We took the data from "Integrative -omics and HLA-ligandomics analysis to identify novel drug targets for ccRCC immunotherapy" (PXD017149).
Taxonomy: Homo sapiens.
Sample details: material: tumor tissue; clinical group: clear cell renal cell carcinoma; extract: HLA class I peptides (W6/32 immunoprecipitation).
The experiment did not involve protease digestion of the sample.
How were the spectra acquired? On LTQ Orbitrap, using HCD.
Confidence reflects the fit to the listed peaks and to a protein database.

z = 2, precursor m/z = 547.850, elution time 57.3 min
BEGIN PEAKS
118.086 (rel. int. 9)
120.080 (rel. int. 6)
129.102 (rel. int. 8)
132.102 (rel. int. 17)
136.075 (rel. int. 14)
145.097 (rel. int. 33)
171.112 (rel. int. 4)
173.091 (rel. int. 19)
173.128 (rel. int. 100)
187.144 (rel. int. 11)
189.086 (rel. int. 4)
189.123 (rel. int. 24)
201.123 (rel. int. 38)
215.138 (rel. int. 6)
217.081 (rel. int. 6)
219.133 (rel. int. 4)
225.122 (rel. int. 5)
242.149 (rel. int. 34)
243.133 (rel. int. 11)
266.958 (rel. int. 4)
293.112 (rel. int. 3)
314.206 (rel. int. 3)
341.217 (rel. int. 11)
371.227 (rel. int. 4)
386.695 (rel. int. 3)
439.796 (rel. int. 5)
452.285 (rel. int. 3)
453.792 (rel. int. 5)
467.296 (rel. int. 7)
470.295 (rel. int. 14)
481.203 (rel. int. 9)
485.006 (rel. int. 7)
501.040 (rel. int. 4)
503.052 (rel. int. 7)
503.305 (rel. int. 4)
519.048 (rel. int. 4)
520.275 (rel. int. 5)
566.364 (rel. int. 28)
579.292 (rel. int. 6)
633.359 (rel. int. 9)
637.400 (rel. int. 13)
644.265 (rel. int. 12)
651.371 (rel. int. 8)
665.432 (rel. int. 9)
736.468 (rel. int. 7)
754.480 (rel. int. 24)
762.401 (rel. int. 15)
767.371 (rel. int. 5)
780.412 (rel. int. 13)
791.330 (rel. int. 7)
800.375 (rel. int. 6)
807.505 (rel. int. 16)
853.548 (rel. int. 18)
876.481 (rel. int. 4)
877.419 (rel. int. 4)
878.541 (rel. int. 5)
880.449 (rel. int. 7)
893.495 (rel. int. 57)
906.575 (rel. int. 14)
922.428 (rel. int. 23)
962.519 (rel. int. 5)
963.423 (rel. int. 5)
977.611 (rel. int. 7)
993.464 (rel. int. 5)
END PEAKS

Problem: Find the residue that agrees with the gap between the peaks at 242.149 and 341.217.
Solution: For a gap of 99.068, the match is valine (V), with residue mass 99.068.

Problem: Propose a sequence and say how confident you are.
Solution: IQVPKGALVAV, confident, 98%

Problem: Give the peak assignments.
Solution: 118.086 [y1]; 171.112 [y2-H2O]; 189.123 [y2]; 225.122 [b2-NH3]; 242.149 [b2]; 341.217 [b3]; 453.792 [b9 2+]; 467.296 [internal-PKGAL]; 566.364 [b5]; 754.480 [y8]; 807.505 [b8]; 853.548 [y9]; 906.575 [b9]; 977.611 [b10]
Probable second peptide in the scan: TVLEKVYEL, charge 2, m/z 547.31; its peaks: 132.102 [y1]; 201.123 [b2]; 314.206 [b3]; 651.371 [y5]; 780.412 [y6]; 893.495 [y7]; 962.519 [b8]